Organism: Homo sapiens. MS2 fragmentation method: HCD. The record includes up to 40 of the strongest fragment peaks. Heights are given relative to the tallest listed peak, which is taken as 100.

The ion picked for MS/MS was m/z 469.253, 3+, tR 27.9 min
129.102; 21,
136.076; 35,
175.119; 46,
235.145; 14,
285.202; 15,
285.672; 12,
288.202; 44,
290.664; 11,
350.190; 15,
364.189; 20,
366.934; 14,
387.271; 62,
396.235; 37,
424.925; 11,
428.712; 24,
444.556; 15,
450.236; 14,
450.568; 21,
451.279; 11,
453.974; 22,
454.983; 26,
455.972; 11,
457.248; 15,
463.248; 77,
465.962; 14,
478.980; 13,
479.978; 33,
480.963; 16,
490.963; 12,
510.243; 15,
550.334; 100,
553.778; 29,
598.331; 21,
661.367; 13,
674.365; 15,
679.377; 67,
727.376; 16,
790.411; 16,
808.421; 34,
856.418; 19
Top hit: RKPSEEEYVIR
Est. probability: 0.99
PTMs: none | Chemical formula: C61H100N18O20 | Calculated monoisotopic mass: 1404.7361 Da | Explained intensity: 64% | Bonds covered: 8 of 10 | Protein: Rho guanine nucleotide exchange factor 6 (ARHGEF6, Q15052) | Species: Homo sapiens | Precursor neutral mass: 1404.737 Da | Residues the ladder does not order: R1-K2, P3-S4
Peaks accounted for: y1 = 175.119; y2 = 288.202; y3 = 387.271; y4 = 550.334; y5 = 679.377; y6 = 808.421; b2 = 285.202; b4++ = 235.145; b5 = 598.331; b6 = 727.376; b6++ = 364.189; b7 = 856.418; b7++ = 428.712; b8++ = 510.243; y5-H2O = 661.367; y6-H2O = 790.411; b4-H2O = 451.279; b5-H2O++ = 290.664; precursor-H2O+++ = 463.248; imm. Y = 136.076